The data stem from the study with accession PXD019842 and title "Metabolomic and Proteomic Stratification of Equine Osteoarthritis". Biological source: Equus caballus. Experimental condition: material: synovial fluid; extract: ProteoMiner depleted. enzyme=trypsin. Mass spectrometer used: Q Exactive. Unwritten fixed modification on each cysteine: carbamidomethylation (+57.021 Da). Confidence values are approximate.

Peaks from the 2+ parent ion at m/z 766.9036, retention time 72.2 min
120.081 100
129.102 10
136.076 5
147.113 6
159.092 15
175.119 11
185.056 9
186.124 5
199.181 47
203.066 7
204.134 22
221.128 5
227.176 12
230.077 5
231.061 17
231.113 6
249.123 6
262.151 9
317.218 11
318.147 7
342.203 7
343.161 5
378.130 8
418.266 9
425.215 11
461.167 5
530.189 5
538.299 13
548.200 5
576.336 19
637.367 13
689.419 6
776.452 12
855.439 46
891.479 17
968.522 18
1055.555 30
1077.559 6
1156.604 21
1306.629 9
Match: LLDNWDSLGTTLGK - very high, 99%
Modifications: none | Chemical formula: C68H109N17O23 | Mass error: +2.9 ppm | Intensity explained: 38% | Backbone bonds with an ion: 11 of 13 | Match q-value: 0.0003 | Neutral mass: 1531.793 Da
Labelled peaks: y1+ 147.11, y2+ 204.13, y3+ 317.22, y4+ 418.27, y6+ 576.34, y7+ 689.42, y8+ 776.45, y9+ 891.48, y10+ 1077.56, y12+ 1306.63, b2+ 227.18, b3+ 342.20, y1-H2O+ 129.10, y2-H2O+ 186.12, a2+ 199.18, internal LDN 343.16, W immonium 159.09
Likely interfering peptide: DDFTSLSMVLYSR (2+, m/z 767.37): y1+ 175.12, b2+ 231.06, y2+ 262.15, b3+ 378.13, y3+ 425.22, y4+ 538.30, y5+ 637.37, y7+ 855.44, y8+ 968.52, y9+ 1055.56, y10+ 1156.60